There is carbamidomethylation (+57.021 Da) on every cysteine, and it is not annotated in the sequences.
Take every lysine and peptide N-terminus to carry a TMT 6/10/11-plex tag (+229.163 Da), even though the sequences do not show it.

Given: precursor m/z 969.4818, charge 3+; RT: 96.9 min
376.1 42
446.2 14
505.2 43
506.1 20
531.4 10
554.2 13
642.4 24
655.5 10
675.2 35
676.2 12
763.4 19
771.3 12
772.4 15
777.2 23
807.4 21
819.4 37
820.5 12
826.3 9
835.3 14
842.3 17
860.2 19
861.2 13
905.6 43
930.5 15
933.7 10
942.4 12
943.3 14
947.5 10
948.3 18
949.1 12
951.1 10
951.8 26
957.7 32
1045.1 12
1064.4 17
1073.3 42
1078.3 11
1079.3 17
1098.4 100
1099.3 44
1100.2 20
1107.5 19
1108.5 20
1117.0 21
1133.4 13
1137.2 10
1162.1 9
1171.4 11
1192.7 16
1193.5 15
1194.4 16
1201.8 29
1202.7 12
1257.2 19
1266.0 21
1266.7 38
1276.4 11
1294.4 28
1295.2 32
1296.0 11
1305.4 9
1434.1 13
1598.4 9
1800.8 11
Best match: DTPVEAQQPVSSEAMCQGSGLEK
Conf.: 0.99
Runners-up: none
Mods: only the fixed ones | Elemental formula: C115[13C]8H202N30[15N]2O44S2 | Precursor mass error: +1.1 ppm | Bond coverage: 16 of 22 | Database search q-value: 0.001 | Protein: WD repeat-containing protein 47 (Wdr47, Q8CGF6)
Interpreted peaks:
y1	376.1
y2	505.2
y4	675.2
y6	819.4
y7	947.5
y8	1107.5
y8++	554.2
y10++	655.5
y12++	763.4
y19++	1133.4
b2	446.2
b4	642.4
b5	771.3
b6	842.3
b8	1098.4
b10	1294.4
b14++	835.3
b18++	1073.3
b21++	1201.8
b22++	1266.0
b21-H2O++	1192.7
b22-H2O++	1257.2
a7	942.4
y4 isotope	676.2
y6 isotope	820.5
b8 isotope	1099.3

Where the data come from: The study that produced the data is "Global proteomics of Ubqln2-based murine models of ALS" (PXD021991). Organisms in this study: Homo sapiens and Mus musculus. Conditions of this sample: material: hippocampus; tmt channels: Ubqln2 knockout and wild type littermates mixed; method: TMT10-plex SPS-MS3, Orbitrap Fusion; fraction: 7. The digesting enzyme was trypsin. How were the ions fragmented? By CID. Fragment m/z values are accurate only to about 0.5.